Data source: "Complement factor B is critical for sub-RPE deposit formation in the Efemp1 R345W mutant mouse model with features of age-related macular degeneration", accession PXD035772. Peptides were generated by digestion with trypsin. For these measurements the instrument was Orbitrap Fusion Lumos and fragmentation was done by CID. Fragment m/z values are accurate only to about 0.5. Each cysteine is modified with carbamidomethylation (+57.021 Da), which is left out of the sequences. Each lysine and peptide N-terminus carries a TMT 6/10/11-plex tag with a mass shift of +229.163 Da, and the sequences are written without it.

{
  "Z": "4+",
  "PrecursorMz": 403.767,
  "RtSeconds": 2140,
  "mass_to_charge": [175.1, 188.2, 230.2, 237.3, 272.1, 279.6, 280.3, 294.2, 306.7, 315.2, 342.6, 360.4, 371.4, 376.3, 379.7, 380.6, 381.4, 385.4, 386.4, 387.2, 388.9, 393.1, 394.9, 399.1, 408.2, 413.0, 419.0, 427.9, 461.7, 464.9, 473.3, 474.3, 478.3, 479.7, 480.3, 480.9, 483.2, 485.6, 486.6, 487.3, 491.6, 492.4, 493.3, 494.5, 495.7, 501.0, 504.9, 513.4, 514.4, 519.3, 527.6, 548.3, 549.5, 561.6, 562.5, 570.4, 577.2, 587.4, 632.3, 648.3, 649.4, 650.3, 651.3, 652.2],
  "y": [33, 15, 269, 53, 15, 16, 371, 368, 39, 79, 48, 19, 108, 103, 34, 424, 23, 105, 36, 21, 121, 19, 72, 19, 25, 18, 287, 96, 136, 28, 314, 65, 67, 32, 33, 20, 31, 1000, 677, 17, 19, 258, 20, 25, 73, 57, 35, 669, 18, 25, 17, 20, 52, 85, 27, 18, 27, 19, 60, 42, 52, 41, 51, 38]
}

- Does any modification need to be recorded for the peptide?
  No, there is none to report.

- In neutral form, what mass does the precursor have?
  First m/z − 1.00728, then × 4: 1611.039 Da.

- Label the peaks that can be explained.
  376.3 = y1, 473.3 = y2, 379.7 = y4++, 408.2 = y5++, 464.9 = y6++, 513.4 = y7++, 294.2 = b1++, 427.9 = b4++, 492.4 = b5++, 380.6 = b6+++, 419.0 = b4-H2O++, 561.6 = b6-H2O++, 474.3 = y2 isotope

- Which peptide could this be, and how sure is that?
  KPLGERPK [high, 98%]

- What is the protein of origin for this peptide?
  La-related protein 7 (Larp7, Q05CL8), residues 107 to 114.

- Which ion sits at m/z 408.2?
  mz=408.2; ion=y5++; description=the last 5 residues (GERPK), charge 2+